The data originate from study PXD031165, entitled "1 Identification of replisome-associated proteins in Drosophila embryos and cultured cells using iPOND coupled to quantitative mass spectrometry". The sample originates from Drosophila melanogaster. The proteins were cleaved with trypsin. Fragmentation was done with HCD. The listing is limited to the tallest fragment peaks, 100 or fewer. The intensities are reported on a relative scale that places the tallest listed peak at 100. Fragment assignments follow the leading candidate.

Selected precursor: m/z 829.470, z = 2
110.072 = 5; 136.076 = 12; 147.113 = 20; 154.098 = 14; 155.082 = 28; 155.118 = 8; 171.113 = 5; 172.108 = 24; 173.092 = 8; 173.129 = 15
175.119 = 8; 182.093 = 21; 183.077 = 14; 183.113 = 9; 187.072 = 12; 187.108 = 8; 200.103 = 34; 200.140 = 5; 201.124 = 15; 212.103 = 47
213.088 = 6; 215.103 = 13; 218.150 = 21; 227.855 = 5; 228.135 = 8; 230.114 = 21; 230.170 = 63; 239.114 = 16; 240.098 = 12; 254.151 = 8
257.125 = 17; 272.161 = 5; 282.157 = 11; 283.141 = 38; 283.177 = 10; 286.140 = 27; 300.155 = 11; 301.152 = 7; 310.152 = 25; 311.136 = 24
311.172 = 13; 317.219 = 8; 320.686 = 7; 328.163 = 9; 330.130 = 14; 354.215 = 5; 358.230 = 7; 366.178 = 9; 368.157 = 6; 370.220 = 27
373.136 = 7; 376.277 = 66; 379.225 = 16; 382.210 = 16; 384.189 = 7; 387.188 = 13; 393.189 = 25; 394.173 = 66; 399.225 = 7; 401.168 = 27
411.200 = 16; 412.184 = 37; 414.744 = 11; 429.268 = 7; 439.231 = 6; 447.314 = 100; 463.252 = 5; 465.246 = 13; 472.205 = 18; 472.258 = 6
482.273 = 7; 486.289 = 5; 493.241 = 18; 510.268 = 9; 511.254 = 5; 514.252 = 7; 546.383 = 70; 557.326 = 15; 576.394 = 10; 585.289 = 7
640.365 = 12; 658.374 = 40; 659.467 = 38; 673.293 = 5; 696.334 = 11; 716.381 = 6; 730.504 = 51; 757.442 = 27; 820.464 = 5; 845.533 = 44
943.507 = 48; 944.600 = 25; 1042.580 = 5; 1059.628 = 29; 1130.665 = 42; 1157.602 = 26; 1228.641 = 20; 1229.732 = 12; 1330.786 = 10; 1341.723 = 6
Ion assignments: 376.277 is y(1)+ +K(+229.16), 447.314 is y(2)+ +A, 546.383 is y(3)+ +V, 659.467 is y(4)+ +L, 730.504 is y(5)+ +A, 845.533 is y(6)+ +D, 944.600 is y(7)+ +V, 1059.628 is y(8)+ +D, 1130.665 is y(9)+ +A, 1229.732 is y(10)+ +V, 1330.786 is y(11)+ +T, 200.103 is b(2)+ +QA, 257.125 is b(3)+ +G, 328.163 is b(4)+ +A, 557.326 is y(9)-NH3++, 182.093 is b(2)-H2O+, 183.077 is b(2)-NH3+, 239.114 is b(3)-H2O+, 240.098 is b(3)-NH3+, 310.152 is b(4)-H2O+, 311.136 is b(4)-NH3+, 411.200 is b(5)-H2O+, 412.184 is b(5)-NH3+, 510.268 is b(6)-H2O+, 511.254 is b(6)-NH3+, 696.334 is b(8)-H2O+, 172.108 is a(2)+, 820.464 is parent-H2O++, 155.082 is internal-AT-H2O, 171.113 is internal-VA, 173.092 is internal-AT, 173.129 is internal-TV-CO, 183.113 is internal-TV-H2O, 187.072 is internal-AD, 187.108 is internal-DV-CO, 201.124 is internal-TV, 212.103 is internal-GAT-H2O, 215.103 is internal-DV, 230.114 is internal-GAT, 254.151 is internal-ATV-H2O, 272.161 is internal-ATV, 286.140 is internal-VAD, 300.155 is internal-DAL, 301.152 is internal-AGAT, 330.130 is internal-DVD, 387.188 is internal-TVAD, 399.225 is internal-VDAL, 401.168 is internal-ADVD, 230.170 is cleaved tag
First choice: QAGATVADVDALVAK(+229.16), 99%
PTMs: a TMT 6/10/11-plex tag on K15; Elemental formula: C69[13C]4H125N18[15N]O24; Monoisotopic mass: 1656.9249 Da; Explained intensity: 62%; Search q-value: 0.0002; From protein: Electron transfer flavoprotein subunit beta (Etfb, Q8MR58); Organism: Drosophila melanogaster